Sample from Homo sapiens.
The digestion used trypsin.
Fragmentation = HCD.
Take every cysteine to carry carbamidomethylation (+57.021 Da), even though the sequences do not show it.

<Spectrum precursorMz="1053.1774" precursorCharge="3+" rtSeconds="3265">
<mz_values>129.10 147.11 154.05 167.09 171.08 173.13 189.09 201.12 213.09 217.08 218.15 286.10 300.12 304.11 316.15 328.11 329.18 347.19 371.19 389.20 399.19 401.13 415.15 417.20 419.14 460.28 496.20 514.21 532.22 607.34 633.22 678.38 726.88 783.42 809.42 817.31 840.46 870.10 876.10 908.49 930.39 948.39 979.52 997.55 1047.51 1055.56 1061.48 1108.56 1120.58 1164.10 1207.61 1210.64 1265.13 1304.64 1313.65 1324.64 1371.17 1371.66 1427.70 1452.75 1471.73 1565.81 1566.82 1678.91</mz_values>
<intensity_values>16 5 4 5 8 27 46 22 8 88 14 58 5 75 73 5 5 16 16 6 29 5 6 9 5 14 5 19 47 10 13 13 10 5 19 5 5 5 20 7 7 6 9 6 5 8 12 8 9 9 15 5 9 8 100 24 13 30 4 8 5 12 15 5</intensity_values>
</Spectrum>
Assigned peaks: 147.11 y(1), 218.15 y(2), 347.19 y(3), 460.28 y(4), 607.34 y(5), 678.38 y(6), 809.42 y(7), 908.49 y(8), 979.52 y(9), 1108.56 y(10), 1324.64 y(12), 1452.75 y(13), 726.88 y(13)^2, 1565.81 y(14), 783.42 y(14)^2, 1678.91 y(15), 997.55 y(18)^2, 1120.58 y(20)^2, 1164.10 y(21)^2, 1207.61 y(22)^2, 1265.13 y(23)^2, 1313.65 y(24)^2, 1371.17 y(25)^2, 1427.70 y(26)^2, 217.08 b(2), 304.11 b(3), 417.20 b(4), 532.22 b(5), 129.10 y(1)-18, 201.12 y(2)-17, 329.18 y(3)-18, 1304.64 y(24)-18^2, 286.10 b(3)-18, 399.19 b(4)-18, 514.21 b(5)-18, 189.09 a(2), 389.20 a(4), 213.09 int. DP, 300.12 int. PDS, 316.15 int. SLD, 328.11 int. DPD, 415.15 int. DPDS, 633.22 int. PDSSMD, 1371.66 y(25)^2+i, 1566.82 y(14)+i
Peptide call: SESLDPDSSMDTTLILKDTEAVMAFLEAK
How sure: almost certain
Close rivals: -
Mods: none | Elemental formula: C135H221N31O51S2 | Matched intensity: 86% | Protein match: Centrosomal protein of 170 kDa (CEP170, Q5SW79) | Residues the ladder does not order: S1-E2, M10-D11, T12-L14, D18-T19